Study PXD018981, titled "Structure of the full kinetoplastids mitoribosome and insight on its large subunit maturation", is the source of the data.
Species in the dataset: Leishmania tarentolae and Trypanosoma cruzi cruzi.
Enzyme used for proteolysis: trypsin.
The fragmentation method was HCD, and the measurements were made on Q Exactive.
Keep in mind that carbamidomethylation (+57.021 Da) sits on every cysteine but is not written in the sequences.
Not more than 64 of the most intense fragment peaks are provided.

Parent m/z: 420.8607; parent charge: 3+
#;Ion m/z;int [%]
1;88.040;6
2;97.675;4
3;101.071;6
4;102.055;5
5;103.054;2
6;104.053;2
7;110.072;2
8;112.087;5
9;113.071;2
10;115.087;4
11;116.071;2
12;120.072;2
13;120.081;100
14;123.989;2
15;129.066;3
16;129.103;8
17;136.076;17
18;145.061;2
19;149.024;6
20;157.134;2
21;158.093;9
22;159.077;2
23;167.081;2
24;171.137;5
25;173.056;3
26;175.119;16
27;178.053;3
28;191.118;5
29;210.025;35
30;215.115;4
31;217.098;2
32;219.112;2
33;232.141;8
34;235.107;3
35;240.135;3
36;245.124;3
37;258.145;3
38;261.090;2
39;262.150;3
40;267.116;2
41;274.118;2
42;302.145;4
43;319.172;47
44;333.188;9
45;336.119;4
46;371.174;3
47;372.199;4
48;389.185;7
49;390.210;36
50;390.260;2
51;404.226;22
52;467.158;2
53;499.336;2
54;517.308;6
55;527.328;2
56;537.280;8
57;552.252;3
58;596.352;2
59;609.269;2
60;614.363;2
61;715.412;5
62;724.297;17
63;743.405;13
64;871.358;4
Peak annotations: 88.040: imm D, 102.055: imm E, 104.053: imm M, 112.087: imm R-NH3, 120.081: imm F, 136.076: imm Y, 145.061: internal SG, 158.093: y1-NH3, 159.077: internal AS, 173.056: internal GD, 175.119: y1, 191.118: internal FA-CO, 215.115: y2-NH3, 219.112: internal FA, 232.141: y2, 240.135: b2-H2O, 258.145: b2, 261.090: internal EM, 302.145: y3-NH3, 319.172: y3, 336.119: internal YGD, 371.174: b3-H2O, 372.199: y4-H2O, 389.185: b3, 390.210: y4, 467.158: internal MYGD, 537.280: y5, 552.252: b4, 609.269: b5, 724.297: b6, 871.358: b7
Top hit: KEMYGDFASGR
How sure: high, 99%
Formula: C54H81N15O18S; Calculated mass: 1259.5605 Da; Precursor error: -0.2 ppm; Explained intensity: 67%; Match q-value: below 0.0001; From protein: Dead/DEAH box helicase-like protein (LtaPh_0908600, A0A640KF27); Protein positions: 539-549; Measured neutral mass: 1259.560 Da